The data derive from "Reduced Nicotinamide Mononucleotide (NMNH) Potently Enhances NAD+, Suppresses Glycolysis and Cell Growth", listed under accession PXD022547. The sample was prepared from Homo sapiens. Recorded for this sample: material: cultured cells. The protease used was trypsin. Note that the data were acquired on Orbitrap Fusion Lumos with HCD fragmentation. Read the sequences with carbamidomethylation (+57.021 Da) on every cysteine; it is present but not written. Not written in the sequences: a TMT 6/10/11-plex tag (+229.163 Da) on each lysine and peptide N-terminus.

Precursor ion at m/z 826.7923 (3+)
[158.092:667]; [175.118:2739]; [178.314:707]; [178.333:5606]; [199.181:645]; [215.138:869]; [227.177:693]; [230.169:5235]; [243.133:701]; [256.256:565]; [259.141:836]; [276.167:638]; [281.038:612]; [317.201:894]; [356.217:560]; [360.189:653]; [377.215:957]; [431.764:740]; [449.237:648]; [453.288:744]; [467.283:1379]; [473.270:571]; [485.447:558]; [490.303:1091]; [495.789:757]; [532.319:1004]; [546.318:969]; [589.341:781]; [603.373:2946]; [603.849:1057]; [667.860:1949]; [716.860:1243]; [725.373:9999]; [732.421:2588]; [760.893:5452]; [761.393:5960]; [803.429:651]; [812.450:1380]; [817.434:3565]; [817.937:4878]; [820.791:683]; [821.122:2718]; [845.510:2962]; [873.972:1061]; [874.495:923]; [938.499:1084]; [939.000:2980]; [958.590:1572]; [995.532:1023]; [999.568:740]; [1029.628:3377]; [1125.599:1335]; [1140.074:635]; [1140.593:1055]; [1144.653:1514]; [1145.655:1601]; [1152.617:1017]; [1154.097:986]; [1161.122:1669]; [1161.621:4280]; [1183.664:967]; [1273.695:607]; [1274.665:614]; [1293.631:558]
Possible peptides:
1) SMKGAGTNEDALIEILTTR 0.99
Modifications: only the fixed ones | Precursor mass error: -0.6 ppm | Intensity explained: 71% | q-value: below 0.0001 | Taxon: Homo sapiens | Neutral mass: 2477.355 Da | Residues the ladder does not order: M2-G4
Labelled peaks: b10 2+ at 725.373, b11 2+ M+1 at 761.393, b11 2+ at 760.893, intact tag at 230.169, b12 2+ M+1 at 817.937, b12 2+ at 817.434, y9 at 1029.628, y7 at 845.510, y5 at 603.373, y1 at 175.118, p-NH3 3+ at 821.122, y6 at 732.421, b9 2+ at 667.860, y10 M+1 at 1145.655, y8 at 958.590, y10 at 1144.653, b5 2+ at 467.283, b10-NH3 2+ at 716.860, y4 at 490.303, b14 2+ at 938.499, b13 2+ at 873.972, b18 2+ at 1152.617, b7 2+ at 546.318, y3 at 377.215, b1 at 317.201, int(LT) at 215.138, y2-NH3 at 259.141, b6 2+ at 495.789, b4 2+ at 431.764, int(IE) at 243.133, int(LI) at 227.177, p-H2O 3+ at 820.791, y1-NH3 at 158.092, y3-NH3 at 360.189, int(LI-CO) at 199.181, y2 at 276.167, y11 at 1273.695, y4-NH3 at 473.270, int(LIE) at 356.217